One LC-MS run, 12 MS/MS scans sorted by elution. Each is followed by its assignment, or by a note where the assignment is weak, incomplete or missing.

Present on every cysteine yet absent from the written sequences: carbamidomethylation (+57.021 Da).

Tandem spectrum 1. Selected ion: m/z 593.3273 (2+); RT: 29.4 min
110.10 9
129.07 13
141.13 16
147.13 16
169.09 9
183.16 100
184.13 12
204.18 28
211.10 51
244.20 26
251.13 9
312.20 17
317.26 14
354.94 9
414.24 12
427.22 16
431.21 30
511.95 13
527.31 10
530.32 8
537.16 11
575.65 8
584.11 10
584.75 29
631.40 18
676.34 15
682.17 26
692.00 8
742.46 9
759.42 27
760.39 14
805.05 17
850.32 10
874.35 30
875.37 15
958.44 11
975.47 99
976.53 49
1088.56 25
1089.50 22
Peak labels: y1 +K = 147.13, y2 +G = 204.18, y3 +L = 317.26, y4 +N = 431.21, y5 +V = 530.32, y6 +T = 631.40, y7 +Q = 759.42, y8 +D = 874.35, y9 +T = 975.47, y10 +L = 1088.56, b2 +PL = 211.10, b3 +T = 312.20, b4 +D = 427.22, y1-H2O = 129.07, y4-NH3 = 414.24, y9-NH3 = 958.44, b5-H2O = 537.16, a2 = 183.16, a5 = 527.31, y7 M+1 = 760.39, y8 M+1 = 875.37, y9 M+1 = 976.53, y10 M+1 = 1089.50
Best match: PLTDQTVNLGK
Confidence in the match: 0.99
Calculated monoisotopic mass: 1184.6401 Da

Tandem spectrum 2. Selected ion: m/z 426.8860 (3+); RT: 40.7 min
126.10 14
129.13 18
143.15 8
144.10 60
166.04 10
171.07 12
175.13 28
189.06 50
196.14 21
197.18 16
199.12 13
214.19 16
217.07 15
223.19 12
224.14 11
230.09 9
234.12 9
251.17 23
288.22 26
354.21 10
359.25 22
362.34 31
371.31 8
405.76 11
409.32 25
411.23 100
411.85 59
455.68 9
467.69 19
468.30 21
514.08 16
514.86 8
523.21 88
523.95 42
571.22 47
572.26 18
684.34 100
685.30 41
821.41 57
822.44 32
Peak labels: y1 +R = 175.13, y2 +L = 288.22, y3 +A = 359.25, y5 +DD[-18.0106] = 571.22, y6 +L = 684.34, y7 +H = 821.41, y7^2 = 411.23, y8^2 +I = 467.69, b2 +DT = 217.07, b2-H2O = 199.12, a2 = 189.06, y5 M+1 = 572.26, y6 M+1 = 685.30, y7 M+1 = 822.44
Best match: DTQIHLDD[-18.0106]ALR
Confidence in the match: 0.25
Other candidates: DTQLHLDD[-18.0106]ALR (0.25); DTQLHLDD[-18.0106]AIR (0.25); DTQIHLD[-18.0106]DALR (0.15)

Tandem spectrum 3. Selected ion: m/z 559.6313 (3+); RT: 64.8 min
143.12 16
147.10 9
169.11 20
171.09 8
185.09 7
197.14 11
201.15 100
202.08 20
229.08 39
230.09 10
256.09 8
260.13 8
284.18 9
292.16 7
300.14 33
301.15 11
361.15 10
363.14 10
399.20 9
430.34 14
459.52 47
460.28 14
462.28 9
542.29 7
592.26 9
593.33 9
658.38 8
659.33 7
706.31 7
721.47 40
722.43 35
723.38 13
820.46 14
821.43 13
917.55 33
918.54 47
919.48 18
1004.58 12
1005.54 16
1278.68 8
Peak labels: y1 +K = 147.10, y2 +I = 260.13, y4 +AV = 430.34, y6 +YQ[+0.9840] = 722.43, y7 +V = 821.43, y8 +P = 918.54, y8^2 = 459.52, y9 +S = 1005.54, y12 +DSA = 1278.68, b2 +DL = 229.08, b3 +A = 300.14, b4 +V = 399.20, y5-NH3 = 542.29, a2 = 201.15, y6 M+1 = 723.38, y8 M+1 = 919.48
Best match: DLAVDSASPVYQ[+0.9840]AVIK
Confidence in the match: 0.55
Other candidates: DLAVDSASPVYQAVIK with an M+1 precursor (0.35)
A deamidated peptide is hard to tell from a heavier isotope of the unmodified one.

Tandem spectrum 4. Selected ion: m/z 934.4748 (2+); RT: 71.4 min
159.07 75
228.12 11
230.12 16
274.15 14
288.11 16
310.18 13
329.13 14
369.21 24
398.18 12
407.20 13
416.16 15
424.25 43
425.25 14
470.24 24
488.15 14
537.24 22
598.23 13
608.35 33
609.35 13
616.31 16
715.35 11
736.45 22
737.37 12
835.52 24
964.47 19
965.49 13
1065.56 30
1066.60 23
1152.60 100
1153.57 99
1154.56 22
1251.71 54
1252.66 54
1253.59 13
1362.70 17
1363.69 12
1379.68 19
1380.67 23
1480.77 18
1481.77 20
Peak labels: y2 +YK = 310.18, y3 +N = 424.25, y4 +L = 537.24, y5 +A = 608.35, y6 +Q = 736.45, y7 +V = 835.52, y8 +E = 964.47, y9 +T = 1065.56, y10 +S = 1152.60, y11 +V = 1251.71, y12 +Q = 1379.68, y13 +T = 1480.77, b4 = 488.15, b5 +Q = 616.31, b6 +V = 715.35, y3-NH3 = 407.20, y12-NH3 = 1362.70, b3-H2O = 369.21, b4-H2O = 470.24, b5-H2O = 598.23, Imm-W = 159.07, y3 M+1 = 425.25, y5 M+1 = 609.35, y6 M+1 = 737.37, y8 M+1 = 965.49, y9 M+1 = 1066.60, y12-NH3 M+1 = 1363.69, y13 M+1 = 1481.77
Best match: LSWTQVSTEVQALNYK with an M+1 precursor
Confidence in the match: 0.30
Other candidates: LSWTQVSTEVQ[+0.9840]ALNYK (0.05); anything else (0.65)
A deamidated peptide is hard to tell from a heavier isotope of the unmodified one.

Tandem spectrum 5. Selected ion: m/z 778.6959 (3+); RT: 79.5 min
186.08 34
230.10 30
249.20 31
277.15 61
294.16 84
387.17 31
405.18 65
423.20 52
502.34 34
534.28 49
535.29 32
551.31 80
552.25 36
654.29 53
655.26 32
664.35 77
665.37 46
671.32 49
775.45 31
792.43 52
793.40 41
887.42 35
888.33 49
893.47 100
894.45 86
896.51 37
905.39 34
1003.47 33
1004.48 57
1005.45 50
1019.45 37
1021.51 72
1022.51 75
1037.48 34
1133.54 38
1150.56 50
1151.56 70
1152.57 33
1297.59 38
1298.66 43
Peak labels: y2 +FK = 294.16, y3 +E = 423.20, y4 +Q = 551.31, y5 +I = 664.35, y6 +Q = 792.43, y7 +T = 893.47, y8 +Q = 1021.51, y9 +E = 1150.56, y10 +F = 1297.59, b3 +AGG = 186.08, b11 = 1037.48, b8-H2O = 654.29, y4 M+1 = 552.25
Best match: AGGAN[+0.9840]SNVFSMFEQTQIQEFK
Confidence in the match: 0.35
Other candidates: AGGANSN[+0.9840]VFSMFEQTQIQEFK (0.20); AGGANSNVFSMFEQTQIQ[+0.9840]EFK (0.15); AGGANSNVFSMFEQTQIQEFK with an M+1 precursor (0.10); anything else (0.20)

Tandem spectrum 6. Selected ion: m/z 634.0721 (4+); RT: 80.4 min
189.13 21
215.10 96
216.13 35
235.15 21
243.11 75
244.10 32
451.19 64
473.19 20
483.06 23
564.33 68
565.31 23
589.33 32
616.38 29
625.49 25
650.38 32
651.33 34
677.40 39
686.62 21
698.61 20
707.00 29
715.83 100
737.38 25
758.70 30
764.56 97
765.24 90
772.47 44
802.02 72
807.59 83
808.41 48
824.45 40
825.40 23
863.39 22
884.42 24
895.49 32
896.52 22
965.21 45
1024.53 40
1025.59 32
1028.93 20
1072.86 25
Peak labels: y1 +R[+14.0157] = 189.13, y3 +FD = 451.19, y4 +L = 564.33, y5 +L = 677.40, y6 +F = 824.45, y7 +A = 895.49, y8 +E = 1024.53, y10^2 +FK = 650.38, y12^2 +DE = 772.47, y15^2 +EQQ = 965.21, y16^2 +K = 1028.93, y16^3 = 686.62, y17^2 +S = 1072.86, y18^3 +F = 764.56, y19^3 +E = 807.59, b2 +IE = 243.11, a2 = 215.10, y18-H2O^3 or y18-NH3^3 = 758.70, y4 M+1 = 565.31, y6 M+1 = 825.40, y7 M+1 = 896.52, y8 M+1 = 1025.59
Best match: IEFSKEQQDEFKEAFLLFDR[+14.0157]
Confidence in the match: 0.55
Other candidates: IEFSKEQQDEFKEAFLLFD[+14.0157]R (0.30)
Positional isomers that this scan does not fully resolve.

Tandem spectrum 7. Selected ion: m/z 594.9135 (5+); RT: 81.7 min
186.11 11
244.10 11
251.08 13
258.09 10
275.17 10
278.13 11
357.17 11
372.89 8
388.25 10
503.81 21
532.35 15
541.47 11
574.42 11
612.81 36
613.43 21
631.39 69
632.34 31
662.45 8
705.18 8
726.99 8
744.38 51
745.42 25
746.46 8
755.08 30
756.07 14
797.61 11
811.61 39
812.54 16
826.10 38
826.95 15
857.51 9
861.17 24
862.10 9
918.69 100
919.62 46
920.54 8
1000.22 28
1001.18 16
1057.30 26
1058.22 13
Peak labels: y2 +QK = 275.17, y3 +L = 388.25, y4 +W = 574.42, y5 +G = 631.39, y6 +I = 744.38, y6^2 = 372.89, y7 +I = 857.51, b2 +GK = 186.11, b14^2 = 755.08, b14^3 = 503.81, b15^2 +I = 811.61, b16^2 +V = 861.17, b17^2 +D = 918.69, b17^3 = 612.81, b18^2 +Y = 1000.22, y2-NH3 = 258.09, y5-H2O = 613.43, y5 M+1 = 632.34, y6 M+1 = 745.42
Best match: GKPEAHFSLIHYAGIVDYN[+0.9840]IIGWLQK
Confidence in the match: 0.55
Other candidates: GKPEAHFSLIHYAGIVDYNIIGWLQK with an M+1 precursor (0.10); anything else (0.35)
A deamidated peptide is hard to tell from a heavier isotope of the unmodified one.

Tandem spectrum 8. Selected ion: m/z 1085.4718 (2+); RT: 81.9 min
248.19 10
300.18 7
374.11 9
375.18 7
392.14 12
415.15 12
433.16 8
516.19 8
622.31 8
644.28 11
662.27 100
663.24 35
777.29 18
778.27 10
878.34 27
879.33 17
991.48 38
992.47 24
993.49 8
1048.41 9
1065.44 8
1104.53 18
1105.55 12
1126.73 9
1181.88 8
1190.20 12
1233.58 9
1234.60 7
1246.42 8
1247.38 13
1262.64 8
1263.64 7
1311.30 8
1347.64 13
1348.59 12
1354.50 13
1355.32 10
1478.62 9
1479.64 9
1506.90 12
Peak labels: y2 +TK = 248.19, y6 = 662.27, y7 +D = 777.29, y8 +T = 878.34, y9 +L = 991.48, y10 +I = 1104.53, y11 +E = 1233.58, y12 +N[+0.9840] = 1348.59, y13 +M = 1479.64, b4 = 433.16, y6-H2O = 644.28, b3-H2O = 300.18, b4-H2O = 415.15, b9-H2O = 1048.41, y6 M+1 = 663.24, y7 M+1 = 778.27, y8 M+1 = 879.33, y9 M+1 = 992.47, y10 M+1 = 1105.55, y11 M+1 = 1234.60
Best match: GLFDEEMN[+0.9840]EILTDPSDDTK
Confidence in the match: 0.60
Other candidates: GLFDEEMNEILTDPSDDTK with an M+1 precursor (0.10); anything else (0.30)
A deamidated peptide is hard to tell from a heavier isotope of the unmodified one.

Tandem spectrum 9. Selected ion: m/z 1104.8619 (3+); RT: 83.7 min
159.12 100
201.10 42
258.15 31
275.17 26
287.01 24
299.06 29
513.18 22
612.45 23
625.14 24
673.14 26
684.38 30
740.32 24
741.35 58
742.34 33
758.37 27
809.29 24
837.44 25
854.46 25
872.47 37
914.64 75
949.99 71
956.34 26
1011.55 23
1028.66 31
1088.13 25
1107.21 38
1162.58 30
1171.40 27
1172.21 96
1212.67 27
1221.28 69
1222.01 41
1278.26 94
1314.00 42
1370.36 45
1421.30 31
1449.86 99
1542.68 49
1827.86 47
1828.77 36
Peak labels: y2 +QK = 275.17, y5 +YFV = 684.38, y6 +G = 741.35, y7 +M = 872.47, y16 = 1827.86, y16^2 = 914.64, y17^2 +A = 949.99, y19^2 +WQ = 1107.21, y20^2 +E = 1171.40, y21^2 +V = 1221.28, y24^2 +NAL = 1370.36, y27^2 +WGT = 1542.68, y27^3 = 1028.66, b5^2 = 287.01, b7 +NA = 758.37, y2-NH3 = 258.15, y20-H2O^2 = 1162.58, b7-H2O = 740.32, a2 = 201.10, y7-H2O or b8-NH3 = 854.46, Imm-W = 159.12, y6 M+1 = 742.34, y16 M+1 = 1828.77
Best match: EVWGTNALVEWQAPKDDGNSEIMGYFVQK with an M+1 precursor
Confidence in the match: 0.65
Other candidates: EVWGTNALVEWQ[+0.9840]APKDDGNSEIMGYFVQK (0.20); anything else (0.15)
A deamidated peptide is hard to tell from a heavier isotope of the unmodified one.

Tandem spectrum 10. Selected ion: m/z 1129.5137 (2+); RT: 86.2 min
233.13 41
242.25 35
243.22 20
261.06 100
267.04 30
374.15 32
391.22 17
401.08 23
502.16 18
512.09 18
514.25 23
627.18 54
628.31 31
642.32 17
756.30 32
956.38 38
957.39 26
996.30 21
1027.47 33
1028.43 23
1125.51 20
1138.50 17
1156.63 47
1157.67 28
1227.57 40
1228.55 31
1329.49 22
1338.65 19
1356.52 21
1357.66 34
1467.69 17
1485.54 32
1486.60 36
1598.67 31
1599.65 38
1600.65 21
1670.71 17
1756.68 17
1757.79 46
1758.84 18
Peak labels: y5 = 627.18, y6 +E = 756.30, y8 +SL = 956.38, y9 +A = 1027.47, y10 +E = 1156.63, y11 +A = 1227.57, y12 +E = 1356.52, y13 +E = 1485.54, y14 +L = 1598.67, y16 +SA = 1756.68, b2 +ME = 261.06, b3 +L = 374.15, b4 +Q = 502.16, y10-H2O = 1138.50, y12-H2O = 1338.65, y13-H2O = 1467.69, b6-H2O = 642.32, a2 = 233.13, y8 M+1 = 957.39, y9 M+1 = 1028.43, y10 M+1 = 1157.67, y11 M+1 = 1228.55, y13 M+1 = 1486.60, y14 M+1 = 1599.65
Best match: MELQSALEEAEASLEHEEGK[+27.9949]
Confidence in the match: 0.30
Other candidates: anything else (0.70)

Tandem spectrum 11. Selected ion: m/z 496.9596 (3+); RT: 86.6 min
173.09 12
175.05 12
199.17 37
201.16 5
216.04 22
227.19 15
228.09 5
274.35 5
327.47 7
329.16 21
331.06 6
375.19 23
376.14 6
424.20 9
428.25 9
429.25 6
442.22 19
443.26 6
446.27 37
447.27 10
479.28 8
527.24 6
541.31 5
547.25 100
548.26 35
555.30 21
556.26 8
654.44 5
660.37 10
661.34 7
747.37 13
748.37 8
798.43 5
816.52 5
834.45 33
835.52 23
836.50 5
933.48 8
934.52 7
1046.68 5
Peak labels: y1 +R = 175.05, y3 +SL = 375.19, y4 +A = 446.27, y5 +T = 547.25, y5^2 = 274.35, y6 +I = 660.37, y7 +S = 747.37, y8 +S = 834.45, y9 +V = 933.48, y10 +I = 1046.68, b2 +LI = 227.19, y4-H2O = 428.25, a2 = 199.17, y3 M+1 = 376.14, y4 M+1 = 447.27, y5 M+1 = 548.26, y7 M+1 = 748.37
Best match: LISQ[+0.9840]IVSSITASLR
Confidence in the match: 0.60
Other candidates: LISQIVSSITASLR with an M+1 precursor (0.25); anything else (0.15)

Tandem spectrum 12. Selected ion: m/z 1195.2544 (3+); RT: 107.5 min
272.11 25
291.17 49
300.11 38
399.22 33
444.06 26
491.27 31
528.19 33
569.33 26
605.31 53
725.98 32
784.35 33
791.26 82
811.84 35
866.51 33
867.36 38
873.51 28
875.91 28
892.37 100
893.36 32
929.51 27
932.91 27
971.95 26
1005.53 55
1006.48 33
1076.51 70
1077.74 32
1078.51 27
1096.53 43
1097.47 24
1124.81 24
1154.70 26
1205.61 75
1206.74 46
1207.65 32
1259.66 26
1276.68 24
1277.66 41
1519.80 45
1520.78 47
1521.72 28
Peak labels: y3 +GSK = 291.17, y5 +SL = 491.27, y6 +N = 605.31, y8 +SV = 791.26, y9 +T = 892.37, y10 +I = 1005.53, y11 +A = 1076.51, y12 +E = 1205.61, y13 +A = 1276.68, y15 +NE = 1519.80, b2 +WL = 300.11, b3 +V = 399.22, b4 +E = 528.19, b7 +PQI = 866.51, b9 +DD = 1096.53, b15^2 = 875.91, y13-NH3 = 1259.66, a2 = 272.11, y9 M+1 = 893.36, y10 M+1 = 1006.48, b9 M+1 = 1097.47, y12 M+1 = 1206.74, y15 M+1 = 1520.78
Best match: WLVEPQIDDPNSNLEEAINEAEAITSVNSLGSK with an M+1 precursor
Confidence in the match: 0.75
Other candidates: anything else (0.25)

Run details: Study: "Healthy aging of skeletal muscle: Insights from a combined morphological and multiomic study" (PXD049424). Taxon: Homo sapiens. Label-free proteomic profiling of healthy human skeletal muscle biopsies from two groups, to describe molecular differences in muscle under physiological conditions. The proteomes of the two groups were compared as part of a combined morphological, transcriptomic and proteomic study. Recorded for this sample: material: skeletal muscle biopsy; clinical group: healthy (no neuromuscular disorder); extract: whole tissue protein lysate, tryptic digest. The protein sample was treated with trypsin for digestion. Note that the data were acquired on Orbitrap Fusion Lumos with HCD fragmentation. Low-resolution MS/MS; allow 0.5 m/z on fragment masses.